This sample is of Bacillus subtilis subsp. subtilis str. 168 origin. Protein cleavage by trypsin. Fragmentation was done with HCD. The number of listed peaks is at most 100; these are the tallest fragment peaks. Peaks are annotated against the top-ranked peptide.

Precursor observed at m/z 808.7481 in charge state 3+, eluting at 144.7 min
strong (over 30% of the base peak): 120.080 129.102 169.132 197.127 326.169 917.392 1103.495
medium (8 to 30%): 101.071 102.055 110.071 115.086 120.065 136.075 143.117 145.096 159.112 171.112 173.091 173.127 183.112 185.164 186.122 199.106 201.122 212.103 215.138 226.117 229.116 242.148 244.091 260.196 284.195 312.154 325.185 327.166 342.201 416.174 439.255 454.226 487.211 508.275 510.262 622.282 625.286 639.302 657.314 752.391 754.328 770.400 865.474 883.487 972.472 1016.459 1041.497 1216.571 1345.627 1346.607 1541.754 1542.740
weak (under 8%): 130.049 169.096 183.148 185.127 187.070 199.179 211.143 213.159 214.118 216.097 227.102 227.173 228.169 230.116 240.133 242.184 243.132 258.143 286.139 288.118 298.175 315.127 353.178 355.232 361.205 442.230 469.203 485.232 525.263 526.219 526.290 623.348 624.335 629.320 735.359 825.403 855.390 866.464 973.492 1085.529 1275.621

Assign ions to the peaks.
120.065 y1 +T; 510.262 y4 +RSF; 625.286 y5 +D; 754.328 y6 +E; 917.392 y7 +Y; 1016.459 y8 +V; 1103.495 y9 +S; 1216.571 y10 +I; 1345.627 y11 +E; 1541.754 y13 +PV; 173.091 b2 +TA; 288.118 b3 +D; 416.174 b4 +Q; 487.211 b5 +A; 657.314 b7 +GL; 770.400 b8 +I; 883.487 b9 +I; 102.055 y1-H2O; 469.203 b5-H2O; 526.219 b6-H2O; 639.302 b7-H2O; 752.391 b8-H2O; 865.474 b9-H2O; 866.464 b9-NH3; 145.096 a2; 629.320 a7; 242.148 internal-AGL; 284.195 internal-GLI; 315.127 internal-ADQ; 326.169 internal-PVE; 342.201 internal-VEI; 355.232 internal-AGLI; 439.255 internal-IPVE; 101.071 Imm-Q; 120.080 Imm-F; 136.075 Imm-Y

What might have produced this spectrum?
TADQAGLIIPVEISVYEDRSFT
Confidence: 0.99